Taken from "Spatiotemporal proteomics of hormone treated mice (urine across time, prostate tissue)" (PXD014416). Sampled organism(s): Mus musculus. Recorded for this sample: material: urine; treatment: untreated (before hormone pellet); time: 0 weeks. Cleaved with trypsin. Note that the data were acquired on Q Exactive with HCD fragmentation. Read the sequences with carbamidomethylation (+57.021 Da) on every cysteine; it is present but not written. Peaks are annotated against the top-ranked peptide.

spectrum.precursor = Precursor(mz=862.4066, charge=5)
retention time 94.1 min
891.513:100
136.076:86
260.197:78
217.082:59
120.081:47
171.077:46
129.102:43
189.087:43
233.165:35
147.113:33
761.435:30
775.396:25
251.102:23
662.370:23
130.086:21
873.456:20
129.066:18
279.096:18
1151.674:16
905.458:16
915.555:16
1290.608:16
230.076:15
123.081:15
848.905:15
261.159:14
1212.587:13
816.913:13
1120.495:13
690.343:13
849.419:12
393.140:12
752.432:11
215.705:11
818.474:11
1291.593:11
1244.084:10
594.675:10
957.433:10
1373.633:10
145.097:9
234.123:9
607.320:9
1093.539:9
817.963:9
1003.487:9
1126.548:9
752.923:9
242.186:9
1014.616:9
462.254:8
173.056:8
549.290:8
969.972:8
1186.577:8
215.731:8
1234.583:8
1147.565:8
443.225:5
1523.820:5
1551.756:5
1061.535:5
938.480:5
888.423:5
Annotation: 147.113 = y1 +K | 260.197 = y2 +I | 462.254 = y4 +SD | 549.290 = y5 +S | 662.370 = y6 +L | 1003.487 = y9 +EPD | 690.343 = y12++ +YGR | 775.396 = y14++ +GL | 848.905 = y15++ +M[+15.9949] | 905.458 = y16++ +L | 1093.539 = y19++ +TFQ | 1186.577 = y21++ +GE | 1244.084 = y22++ +D | 217.082 = b2 +TD | 129.102 = y1-H2O | 130.086 = y1-NH3 | 242.186 = y2-H2O | 816.913 = y15-CH4SO++ | 873.456 = y16-CH4SO++ | 189.087 = a2 | 173.056 = int DG | 230.076 = int DN | 233.165 = int FL-CO | 251.102 = int DY-CO | 261.159 = int FL | 279.096 = int DY | 393.140 = int YDN | 120.081 = immonium F | 136.076 = immonium Y
Proposed peptide: TDYDNFLM[+15.9949]AHLINEKDGETFQLM[+15.9949]GLYGREPDLSSDIK
Estimated confidence: 90%
Calculated monoisotopic mass: 4307.0039 Da
Precursor error: -1.7 ppm
Bond coverage: 14 of 36
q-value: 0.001
Precursor neutral mass: 4306.997 Da
Order taken from the database: T1-D2, Y3-K15, G17-E18, T19-Q21, G24-L25, Y26-R28, E29-D31, S34-D35